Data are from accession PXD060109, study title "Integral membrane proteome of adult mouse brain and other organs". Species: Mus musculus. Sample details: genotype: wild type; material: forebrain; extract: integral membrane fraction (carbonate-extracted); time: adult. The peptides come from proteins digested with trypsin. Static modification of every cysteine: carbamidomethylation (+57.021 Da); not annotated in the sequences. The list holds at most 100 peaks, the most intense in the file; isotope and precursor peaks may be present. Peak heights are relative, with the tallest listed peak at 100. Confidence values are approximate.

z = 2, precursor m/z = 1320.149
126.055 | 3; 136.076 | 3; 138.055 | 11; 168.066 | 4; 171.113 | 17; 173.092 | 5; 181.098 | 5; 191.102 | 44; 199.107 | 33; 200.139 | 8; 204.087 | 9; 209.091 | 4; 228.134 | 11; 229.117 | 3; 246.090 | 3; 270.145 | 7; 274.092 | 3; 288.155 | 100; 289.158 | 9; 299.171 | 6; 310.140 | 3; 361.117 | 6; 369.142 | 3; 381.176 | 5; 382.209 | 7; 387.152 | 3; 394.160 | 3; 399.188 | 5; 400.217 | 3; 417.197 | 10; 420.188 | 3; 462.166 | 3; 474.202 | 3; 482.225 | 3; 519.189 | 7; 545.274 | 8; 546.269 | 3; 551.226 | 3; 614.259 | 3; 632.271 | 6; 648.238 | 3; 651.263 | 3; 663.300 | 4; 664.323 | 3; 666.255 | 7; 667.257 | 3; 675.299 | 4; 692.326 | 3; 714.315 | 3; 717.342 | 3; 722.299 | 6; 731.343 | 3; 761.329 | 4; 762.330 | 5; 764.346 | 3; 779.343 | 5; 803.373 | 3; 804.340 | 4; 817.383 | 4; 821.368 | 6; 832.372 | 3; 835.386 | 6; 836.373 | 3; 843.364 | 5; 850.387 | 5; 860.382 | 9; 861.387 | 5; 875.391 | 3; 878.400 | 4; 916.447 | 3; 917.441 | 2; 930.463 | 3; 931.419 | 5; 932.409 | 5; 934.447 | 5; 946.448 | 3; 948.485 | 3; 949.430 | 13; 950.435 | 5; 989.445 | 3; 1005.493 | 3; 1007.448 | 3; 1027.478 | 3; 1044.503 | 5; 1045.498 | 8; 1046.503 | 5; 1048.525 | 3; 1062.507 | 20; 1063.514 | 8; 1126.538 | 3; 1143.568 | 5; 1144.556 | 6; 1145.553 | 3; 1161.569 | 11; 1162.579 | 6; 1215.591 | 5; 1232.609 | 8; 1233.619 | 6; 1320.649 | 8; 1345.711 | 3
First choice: NIATYEEQLVALFGTNMDIVEPTA, probability 0.99
Modified residues: none; Elemental formula: C117H183N27O40S; Backbone bonds with an ion: 14 of 23; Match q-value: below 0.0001; Protein match: cAMP-dependent protein kinase type II-beta regulatory subunit (Prkar2b, P31324); Species: Mus musculus; Residues whose order the peaks leave open: N1-I2, Y5-E6, F13-T15, N16-V20, T23-A24
Marked peaks: 136.076 = Y immonium, 171.113 = internal VA, 173.092 = y2-H2O, 181.098 = internal PT-H2O, 191.102 = y2, 199.107 = internal PT, 200.139 = a2, 228.134 = b2, 229.117 = internal DI, 246.090 = internal NM, 270.145 = y3-H2O, 288.155 = y3, 289.158 = y3 M+1, 299.171 = b3, 361.117 = internal NMD, 369.142 = internal EEQ-H2O, 382.209 = b4-H2O, 387.152 = internal EEQ, 394.160 = internal TYE, 399.188 = y4-H2O, 400.217 = b4, 417.197 = y4, 420.188 = internal FGTN, 462.166 = internal TNMD, 474.202 = internal NMDI, 545.274 = b5-H2O, 675.299 = b6-NH3, 692.326 = b6, 804.340 = b7-NH3, 821.368 = b7, 931.419 = b8-H2O, 932.409 = b8-NH3, 949.430 = b8, 950.435 = b8 M+1, 989.445 = y9, 1044.503 = b9-H2O, 1045.498 = b9-NH3, 1046.503 = b9-NH3 M+1, 1062.507 = b9, 1063.514 = b9 M+1, 1143.568 = b10-H2O, 1144.556 = b10-NH3, 1145.553 = b10-NH3 M+1, 1161.569 = b10, 1162.579 = b10 M+1, 1215.591 = b11-NH3, 1232.609 = b11, 1233.619 = b11 M+1, 1345.711 = b12